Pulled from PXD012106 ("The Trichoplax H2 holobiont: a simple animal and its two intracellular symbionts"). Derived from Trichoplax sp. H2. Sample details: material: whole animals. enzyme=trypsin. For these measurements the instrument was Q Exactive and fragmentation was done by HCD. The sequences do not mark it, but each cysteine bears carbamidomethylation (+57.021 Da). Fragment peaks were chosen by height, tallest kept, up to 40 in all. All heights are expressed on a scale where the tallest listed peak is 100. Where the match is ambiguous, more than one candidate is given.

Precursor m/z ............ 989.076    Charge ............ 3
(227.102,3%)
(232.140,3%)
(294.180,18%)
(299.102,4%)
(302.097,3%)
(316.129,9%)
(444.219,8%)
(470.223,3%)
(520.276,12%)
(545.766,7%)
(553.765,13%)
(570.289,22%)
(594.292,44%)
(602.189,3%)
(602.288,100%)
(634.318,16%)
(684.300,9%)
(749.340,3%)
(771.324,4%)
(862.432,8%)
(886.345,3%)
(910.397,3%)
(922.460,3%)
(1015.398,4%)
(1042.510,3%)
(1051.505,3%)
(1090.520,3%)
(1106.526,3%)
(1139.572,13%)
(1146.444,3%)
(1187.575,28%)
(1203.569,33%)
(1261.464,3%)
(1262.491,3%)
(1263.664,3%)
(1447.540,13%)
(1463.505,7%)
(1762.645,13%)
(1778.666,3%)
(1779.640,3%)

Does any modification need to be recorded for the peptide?
Yes. Modification(s): oxidation on M17.

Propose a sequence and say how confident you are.
KPEDWDDEMDGEWEPPM[Oxidation]IDNPEFK
Probability correct: 0.98

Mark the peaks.
227.10 (b4-NH3++); 294.18 (y2); 302.10 (internal DGE); 316.13 (internal EW); 470.22 (b4); 520.28 (y4); 553.77 (y9++); 570.29 (y10-CH4SO++); 602.29 (y10++); 634.32 (y5); 684.30 (internal PPM[Oxidation]IDN); 749.34 (y6); 771.32 (b6); 862.43 (y7); 886.35 (b7); 910.40 (y15++); 1015.40 (b8); 1106.53 (y9); 1139.57 (y10-CH4SO); 1146.44 (b9); 1203.57 (y10); 1261.46 (b10); 1447.54 (b12); 1762.65 (b14)

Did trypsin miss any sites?
Count: 0.

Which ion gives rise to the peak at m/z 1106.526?
Peak at m/z 1106.526, assigned y9: the last 9 residues (PMIDNPEFK), charge 1+.

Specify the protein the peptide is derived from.
Calreticulin (TRIADDRAFT_63359, B3S3X6, Trichoplax adhaerens), residues 249 to 272.